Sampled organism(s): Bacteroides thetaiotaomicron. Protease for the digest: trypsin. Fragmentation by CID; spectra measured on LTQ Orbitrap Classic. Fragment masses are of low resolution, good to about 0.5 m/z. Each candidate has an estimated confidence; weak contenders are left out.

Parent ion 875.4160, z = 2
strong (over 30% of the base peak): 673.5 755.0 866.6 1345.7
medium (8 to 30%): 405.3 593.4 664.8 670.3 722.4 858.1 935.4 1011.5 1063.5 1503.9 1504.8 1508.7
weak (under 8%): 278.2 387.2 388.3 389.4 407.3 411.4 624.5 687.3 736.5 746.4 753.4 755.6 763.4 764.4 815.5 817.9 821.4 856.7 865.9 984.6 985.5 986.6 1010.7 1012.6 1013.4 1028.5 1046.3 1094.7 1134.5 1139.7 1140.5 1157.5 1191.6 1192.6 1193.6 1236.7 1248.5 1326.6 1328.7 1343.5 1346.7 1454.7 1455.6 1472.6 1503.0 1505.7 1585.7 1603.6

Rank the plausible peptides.
QLYPNAQNVEWEMK
Confidence: 0.99

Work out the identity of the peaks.
y2 278.2, b3-H2O 387.2, b3-NH3 388.3, b3 405.3, y3 407.3, y4 593.4, b6-NH3 670.3, y11²⁺ 673.5, y5 722.4, y12²⁺ 755.0, y6 821.4, parent-H2O²⁺ 866.6, y7 935.4, b9-NH3 1011.5, b9-NH3+i 1012.6, y8 1063.5, y9 1134.5, b10-H2O 1139.7, b10 1157.5, y10 1248.5, b11-NH3 1326.6, y11 1345.7, y11+i 1346.7, b12-H2O 1454.7, b12 1472.6, y12 1508.7, b13-H2O 1585.7

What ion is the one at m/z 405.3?
Identity of m/z 405.3: b3 - the first 3 residues (QLY), charge 1+.

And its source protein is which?
Ribosome biogenesis protein (DW011_24495, A0A415LTU1), residues 43 to 56; the same sequence is also encoded elsewhere (other genes: 3).

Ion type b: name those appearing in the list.
b3, b10 and b12.

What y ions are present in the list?
y2, y3, y4, y5, y6, y7, y8, y9, y10, y11 and y12.